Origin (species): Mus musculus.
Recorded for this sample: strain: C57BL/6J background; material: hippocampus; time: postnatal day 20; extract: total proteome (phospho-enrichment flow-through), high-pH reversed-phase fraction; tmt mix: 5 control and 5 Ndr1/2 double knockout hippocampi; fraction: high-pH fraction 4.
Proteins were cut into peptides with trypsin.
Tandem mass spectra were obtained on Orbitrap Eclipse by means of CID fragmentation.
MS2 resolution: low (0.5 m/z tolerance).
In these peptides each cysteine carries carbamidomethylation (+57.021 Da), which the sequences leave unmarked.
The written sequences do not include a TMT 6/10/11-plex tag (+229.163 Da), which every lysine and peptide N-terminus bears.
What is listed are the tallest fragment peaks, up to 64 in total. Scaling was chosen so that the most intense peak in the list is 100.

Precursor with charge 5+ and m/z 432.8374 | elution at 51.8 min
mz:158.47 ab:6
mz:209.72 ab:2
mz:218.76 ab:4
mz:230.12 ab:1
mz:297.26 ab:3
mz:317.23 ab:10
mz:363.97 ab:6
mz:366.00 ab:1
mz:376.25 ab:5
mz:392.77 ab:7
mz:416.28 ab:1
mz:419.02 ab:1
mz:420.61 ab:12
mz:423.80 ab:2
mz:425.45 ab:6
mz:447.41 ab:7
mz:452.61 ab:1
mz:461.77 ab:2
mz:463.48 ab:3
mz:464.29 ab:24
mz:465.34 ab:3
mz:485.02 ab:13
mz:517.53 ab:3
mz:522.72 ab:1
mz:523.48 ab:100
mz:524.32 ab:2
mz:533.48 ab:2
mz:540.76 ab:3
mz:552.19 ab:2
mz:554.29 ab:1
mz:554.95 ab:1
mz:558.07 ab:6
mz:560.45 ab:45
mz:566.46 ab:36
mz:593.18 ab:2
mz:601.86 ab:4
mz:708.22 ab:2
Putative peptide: SFEDIHHYREQIK
Confidence: firm, 99%
Modified residues: only the fixed ones
Formula: C92[13C]8H152N24[15N]2O27
Calculated mass: 2159.1529 Da
Error: -1.1 ppm
Cleavages seen: 7 of 12
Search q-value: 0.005
From protein: GTPase KRas (Kras, P32883)
Residues: 89-101
Taxon: Mus musculus
Neutral mass: 2159.151 Da
Order not fixed by the main ion series: I5-H6, H7-Y8, R9-I12
Explained peaks: 317.23 (b1); 376.25 (y1); 420.61 (b8³⁺); 464.29 (b2); 465.34 (b2+i); 485.02 (y9³⁺); 523.48 (y10³⁺); 560.45 (y11-H2O³⁺); 566.46 (y11³⁺); 601.86 (y7²⁺)